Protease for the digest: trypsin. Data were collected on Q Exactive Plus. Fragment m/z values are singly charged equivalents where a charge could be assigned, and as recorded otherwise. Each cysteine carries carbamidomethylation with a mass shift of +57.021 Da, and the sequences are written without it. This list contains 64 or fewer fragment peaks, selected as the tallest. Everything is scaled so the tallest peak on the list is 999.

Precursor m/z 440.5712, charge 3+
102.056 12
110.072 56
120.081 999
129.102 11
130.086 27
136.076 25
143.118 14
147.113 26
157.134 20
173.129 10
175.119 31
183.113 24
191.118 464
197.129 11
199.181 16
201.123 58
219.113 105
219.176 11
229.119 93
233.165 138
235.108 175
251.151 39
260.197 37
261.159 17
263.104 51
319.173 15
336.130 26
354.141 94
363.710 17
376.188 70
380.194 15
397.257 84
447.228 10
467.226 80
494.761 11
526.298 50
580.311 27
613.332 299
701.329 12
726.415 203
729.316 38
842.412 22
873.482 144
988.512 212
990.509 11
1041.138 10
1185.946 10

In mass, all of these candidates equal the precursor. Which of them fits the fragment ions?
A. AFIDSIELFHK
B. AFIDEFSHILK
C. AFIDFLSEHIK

Answer: C
Matched b and y fragment ions: 6 for A, 7 for B and 12 for C.

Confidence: very strong
Fragment annotation: y1 at 147.113; y2 at 260.197; y3 at 397.257; y4 at 526.298; y5 at 613.332; y6 at 726.415; y6 2+ at 363.710; y7 at 873.482; y8 at 988.512; y8 2+ at 494.761; b2 at 219.113; b4 at 447.228; y1-H2O at 129.102; y1-NH3 at 130.086; a2 at 191.118; internal LS-CO at 173.129; internal LS-H2O at 183.113; internal LS at 201.123; internal ID at 229.119; internal FI-CO at 233.165; internal DF-CO at 235.108; internal HI at 251.151; internal FI at 261.159; internal DF at 263.104; internal SEH-H2O at 336.130; internal SEH at 354.141; internal FID at 376.188; internal EHI at 380.194; internal LSEH at 467.226; E immonium at 102.056; H immonium at 110.072; F immonium at 120.081